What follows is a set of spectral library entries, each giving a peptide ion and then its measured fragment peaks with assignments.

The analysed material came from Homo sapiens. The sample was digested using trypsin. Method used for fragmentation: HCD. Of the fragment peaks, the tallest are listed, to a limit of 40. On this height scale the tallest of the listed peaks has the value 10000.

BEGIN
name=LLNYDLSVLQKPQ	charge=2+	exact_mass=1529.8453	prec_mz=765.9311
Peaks
110.07:4119;120.08:6230;129.10:6680;130.09:1332;133.04:1716;136.08:5767 [imm. Y];
147.08:1218 [y1];173.13:1525 [int LS-CO];175.12:2418;183.15:1522;185.17:1735 [int VL-CO];187.11:1689 [int SV];
199.18:8877 [a2];201.12:1381 [int LS];213.16:1183 [int VL];227.18:5264 [b2];228.14:2170 [int LN];239.15:2917;
240.13:2903;242.15:4453 [int LQ];244.13:10000 [y2];250.12:4116 [int NY-CO];257.16:2556 [int QK];278.11:3425 [int NY];
282.18:1482 [int LSV-H2O];300.19:1637 [int LSV];340.19:1198;341.22:5532 [b3];370.24:1543 [int LQK];372.22:5562 [y3];
393.14:3115 [int NYD];397.21:1807;500.29:2433 [y4];506.23:2008;613.36:3464 [y5];619.31:1355 [b5];
712.45:1378;799.47:2078 [y7];974.49:1137;1027.56:1682
END
Match probability: 99%

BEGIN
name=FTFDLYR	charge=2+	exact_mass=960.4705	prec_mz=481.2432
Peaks
110.07:532;120.08:10000 [imm. F];129.10:804;130.07:731;130.09:488;132.08:1100;
136.08:1080 [imm. Y];141.10:728;147.11:981;157.13:1091;158.09:544 [y1-NH3];159.09:4006;
169.10:562;170.06:1885;175.12:1448 [y1];176.11:3433;183.15:488;185.13:296;
186.09:417;186.13:479;187.09:617;213.14:336;221.13:3044 [a2];231.11:423 [b2-H2O];
234.14:427;237.16:294;241.13:1071;249.12:667 [b2];258.16:1421;260.20:798;
321.16:649 [y2-NH3];338.18:396 [y2];417.18:734;446.28:606;451.27:2493 [y3];566.29:2067 [y4];
676.36:990;713.36:3352 [y5];775.44:635;814.41:1750 [y6]
END
Match probability: 99%